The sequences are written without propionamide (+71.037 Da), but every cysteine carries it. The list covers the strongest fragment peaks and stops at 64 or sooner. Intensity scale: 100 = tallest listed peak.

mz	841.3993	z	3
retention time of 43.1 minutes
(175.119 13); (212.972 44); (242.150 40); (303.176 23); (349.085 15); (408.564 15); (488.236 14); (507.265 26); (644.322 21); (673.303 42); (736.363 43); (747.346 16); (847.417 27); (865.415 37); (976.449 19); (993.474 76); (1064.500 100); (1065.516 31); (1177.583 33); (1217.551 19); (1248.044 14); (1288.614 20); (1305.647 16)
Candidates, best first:
1. LQEDKEQM[Oxidation]AQQLAQETQGFQR, probability 0.99
Modifications: oxidation on M8 | Monoisotopic mass: 2521.1867 Da | Share of listed intensity explained: 81% | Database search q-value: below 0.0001 | Protein match: Plectin (PLEC, A0A3Q1MRS3) | Position in protein: 2513-2533 | Species: Bos taurus | Precursor neutral mass: 2521.176 Da
What each peak is: 175.119 -> y1; 242.150 -> b2; 303.176 -> y2; 488.236 -> y8-H2O++; 507.265 -> y4; 644.322 -> y11-H2O++; 673.303 -> b11++; 736.363 -> y6; 847.417 -> y7-H2O; 865.415 -> y7; 976.449 -> y8-NH3; 993.474 -> y8; 1064.500 -> y9; 1177.583 -> y10; 1217.551 -> b10; 1288.614 -> y11-NH3; 1305.647 -> y11

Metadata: The biological material was derived from Bos taurus. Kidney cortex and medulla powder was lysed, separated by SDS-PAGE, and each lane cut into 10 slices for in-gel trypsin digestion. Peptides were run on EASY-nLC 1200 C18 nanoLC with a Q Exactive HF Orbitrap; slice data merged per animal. The sample: strain: German Holstein; material: kidney cortex and medulla; medium: total mixed ration, 15% crude protein. For digestion, trypsin was used. The instrument used was Q Exactive HF.